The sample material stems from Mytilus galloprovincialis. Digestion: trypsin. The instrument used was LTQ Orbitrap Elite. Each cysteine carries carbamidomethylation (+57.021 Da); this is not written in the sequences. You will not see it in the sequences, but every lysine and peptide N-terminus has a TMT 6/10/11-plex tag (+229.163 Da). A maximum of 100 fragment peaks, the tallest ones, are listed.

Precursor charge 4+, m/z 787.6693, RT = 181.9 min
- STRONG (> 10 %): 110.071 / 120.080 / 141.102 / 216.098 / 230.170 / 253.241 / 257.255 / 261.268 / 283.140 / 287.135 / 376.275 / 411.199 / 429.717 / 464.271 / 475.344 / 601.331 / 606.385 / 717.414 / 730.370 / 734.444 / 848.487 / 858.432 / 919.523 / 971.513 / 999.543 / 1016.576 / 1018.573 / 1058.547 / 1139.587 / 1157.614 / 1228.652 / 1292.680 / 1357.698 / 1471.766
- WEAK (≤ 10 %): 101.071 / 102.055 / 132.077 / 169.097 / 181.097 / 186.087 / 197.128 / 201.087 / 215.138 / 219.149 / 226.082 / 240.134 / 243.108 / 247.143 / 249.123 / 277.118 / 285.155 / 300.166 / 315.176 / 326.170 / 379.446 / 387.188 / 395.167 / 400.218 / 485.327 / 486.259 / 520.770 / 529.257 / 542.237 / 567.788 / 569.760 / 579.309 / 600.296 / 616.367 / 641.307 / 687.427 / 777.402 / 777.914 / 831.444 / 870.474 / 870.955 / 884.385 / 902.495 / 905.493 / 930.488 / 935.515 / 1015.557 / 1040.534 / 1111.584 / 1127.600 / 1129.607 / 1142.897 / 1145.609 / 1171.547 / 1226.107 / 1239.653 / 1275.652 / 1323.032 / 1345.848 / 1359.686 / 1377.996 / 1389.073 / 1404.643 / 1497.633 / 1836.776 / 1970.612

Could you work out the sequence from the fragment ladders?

The precursor sits at m/z 787.6693 with charge 4+, so the neutral mass is 3146.648 Da.

y series, C-terminal residue first, counted from water plus a proton (19.018):
y1 376.275: +357.257 = K(+229.16)
y2 475.344: +99.069 = V
y3 606.385: +131.041 = M
y4 734.444: +128.059 = Q
y5 848.487: +114.043 = N
y6 919.523: +71.036 = A
y7 1016.576: +97.053 = P
y8 1145.609: +129.033 = E
y9 1292.680: +147.071 = F
Delta (MH+ - last y): 1854.98 = residues left unassigned

b ladder as read from the N-terminus, with a proton (1.007) as the base:
b2 464.271: +463.264 = a gap that may be A + Y, or F + S, or H + P, after taking off the terminal +229.16 (this step gives no order)
b3 601.331: +137.060 = H
b4 730.370: +129.039 = E
b5 858.432: +128.062 = Q
b6 971.513: +113.081 = L/I
b7 1058.547: +87.034 = S
b8 1157.614: +99.067 = V
b9 1228.652: +71.038 = A
b10 1357.698: +129.046 = E

Across the two ladders, b 1357.698 to the complement of y 1292.680: 498.28 = residues left unassigned

These steps get as far as (463.264 Da)HEQLSVAE(498.28 Da)FEPANQMVK, leaving the gaps open. L is written for L/I.

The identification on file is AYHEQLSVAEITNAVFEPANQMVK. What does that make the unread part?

(tmt)-AY weighs 463.263, for the gap of 463.264.
ITNAV weighs 498.280, for the gap of 498.28.
Total: 3146.648 Da calculated, 3146.648 Da from the precursor.

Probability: 0.99
Annotated peaks: 1016.576 = y7, 1357.698 = b10, 376.275 = y1, 606.385 = y3, 475.344 = y2, 1058.547 = b7, 120.080 = immonium F, 858.432 = b5, 1228.652 = b9, 971.513 = b6, 848.487 = y5, 730.370 = b4, 230.170 = intact tag, 734.444 = y4, 1157.614 = b8, 919.523 = y6, 1292.680 = y9, 601.331 = b3, 141.102 = int. PA-CO, 717.414 = y4-NH3, 216.098 = int. TN, 411.199 = int. PANQ, 283.140 = int. PAN, 429.717 = b5++, 999.543 = y7-NH3, 287.135 = int. TNA, 110.071 = immonium H, 464.271 = b2, 542.237 = int. PANQM, 243.108 = int. NQ, 277.118 = int. FE, 169.097 = int. PA, 1040.534 = b7-H2O, 579.309 = b8++, 1145.609 = y8, 197.128 = int. IT-H2O, 520.770 = b7-H2O++, 101.071 = immonium Q, 1127.600 = y8-H2O, 102.055 = immonium E, 902.495 = y6-NH3, 486.259 = b6++, 395.167 = int. HEQ, 201.087 = int. AE, 641.307 = int. PANQMV, 387.188 = int. SVAE, 186.087 = int. NA, 215.138 = int. IT, 249.123 = int. FE-CO, 400.218 = int. ITNA, 219.149 = int. VF-CO, 1275.652 = y9-NH3, 285.155 = int. NAV, 247.143 = int. VF